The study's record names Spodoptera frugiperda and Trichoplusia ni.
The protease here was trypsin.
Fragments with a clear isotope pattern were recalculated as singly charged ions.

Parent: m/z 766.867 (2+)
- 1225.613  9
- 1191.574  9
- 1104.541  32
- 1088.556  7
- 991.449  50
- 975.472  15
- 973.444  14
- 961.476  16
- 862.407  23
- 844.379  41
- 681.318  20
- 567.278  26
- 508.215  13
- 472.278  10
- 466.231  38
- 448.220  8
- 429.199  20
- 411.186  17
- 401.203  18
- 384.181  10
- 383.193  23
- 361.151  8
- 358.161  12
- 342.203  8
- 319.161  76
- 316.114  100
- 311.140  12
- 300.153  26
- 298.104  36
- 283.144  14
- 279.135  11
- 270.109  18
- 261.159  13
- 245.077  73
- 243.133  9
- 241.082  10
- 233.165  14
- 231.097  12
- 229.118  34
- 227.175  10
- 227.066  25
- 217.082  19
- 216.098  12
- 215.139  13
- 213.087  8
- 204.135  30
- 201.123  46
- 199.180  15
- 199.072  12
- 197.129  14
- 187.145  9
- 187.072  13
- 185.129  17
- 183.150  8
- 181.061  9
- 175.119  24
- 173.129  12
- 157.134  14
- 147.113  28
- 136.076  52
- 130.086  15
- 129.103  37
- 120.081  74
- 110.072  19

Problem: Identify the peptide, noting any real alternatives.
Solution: EDALLFYNTFN(+0.98)GK (0.99)

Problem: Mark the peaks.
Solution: y1 = 147.11, y2 = 204.14, y3 = 319.16, y4 = 466.23, y5 = 567.28, y6 = 681.32, y7 = 844.38, y8 = 991.45, y9 = 1104.54, b2 = 245.08, b3 = 316.11, b4 = 429.20, y1-H2O = 129.10, y1-NH3 = 130.09, y4-H2O = 448.22, y8-H2O = 973.44, b2-H2O = 227.07, b3-H2O = 298.10, b4-H2O = 411.19, a2 = 217.08, a4 = 401.20, int AL-CO = 157.13, int AL = 185.13, int DA = 187.07, int LL-CO = 199.18, int NT = 216.10, int LL = 227.18, int LF-CO = 233.17, int LF = 261.16, int FY-CO = 283.14, int DAL = 300.15, int FY = 311.14, imm. F = 120.08, imm. Y = 136.08

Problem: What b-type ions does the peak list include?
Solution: b2, b3 and b4.

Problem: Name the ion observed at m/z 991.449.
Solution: The peak at m/z 991.449 comes from y8, that is, the last 8 residues (FYNTFNGK), charge 1+.